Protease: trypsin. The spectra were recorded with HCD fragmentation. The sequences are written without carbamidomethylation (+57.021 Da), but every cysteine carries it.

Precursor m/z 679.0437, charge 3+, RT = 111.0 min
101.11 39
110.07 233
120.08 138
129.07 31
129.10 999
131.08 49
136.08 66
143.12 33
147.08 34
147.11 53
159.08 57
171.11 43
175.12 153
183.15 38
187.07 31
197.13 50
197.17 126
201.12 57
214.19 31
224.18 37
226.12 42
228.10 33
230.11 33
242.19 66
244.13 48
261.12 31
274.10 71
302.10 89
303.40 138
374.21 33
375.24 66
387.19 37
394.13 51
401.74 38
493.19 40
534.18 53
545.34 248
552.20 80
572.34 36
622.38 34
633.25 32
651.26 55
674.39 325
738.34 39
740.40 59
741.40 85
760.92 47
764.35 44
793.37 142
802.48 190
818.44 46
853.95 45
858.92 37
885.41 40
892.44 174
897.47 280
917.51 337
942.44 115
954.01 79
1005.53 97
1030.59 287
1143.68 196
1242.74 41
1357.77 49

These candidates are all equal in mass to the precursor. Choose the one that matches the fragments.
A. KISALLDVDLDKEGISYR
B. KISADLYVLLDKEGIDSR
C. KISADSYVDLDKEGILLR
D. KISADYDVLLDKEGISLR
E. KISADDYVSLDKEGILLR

Which one? D, KISADYDVLLDKEGISLR. Match counts for b and y ions: 6 for A, 7 for B, 7 for C, 21 for D and 12 for E.

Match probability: 0.99
Annotated peaks:
  101.11 a1
  131.08 int(SA-CO)
  136.08 immonium Y
  143.12 int(GI-CO)
  159.08 int(SA)
  171.11 int(GI)
  175.12 y1
  187.07 int(AD)
  201.12 int(IS)
  214.19 a2
  224.18 b2-H2O
  242.19 b2
  244.13 int(DK)
  274.10 int(SAD)
  375.24 y3
  387.19 int(ISAD)
  394.13 int(DYD)
  401.74 y7²⁺
  493.19 int(DYDV)
  545.34 y5
  572.34 y10²⁺
  674.39 y6
  760.92 y13²⁺
  793.37 b7
  802.48 y7
  818.44 y14²⁺
  853.95 y15²⁺
  892.44 b8
  897.47 y16²⁺
  917.51 y8
  954.01 y17²⁺
  1005.53 b9
  1030.59 y9
  1143.68 y10
  1242.74 y11
  1357.77 y12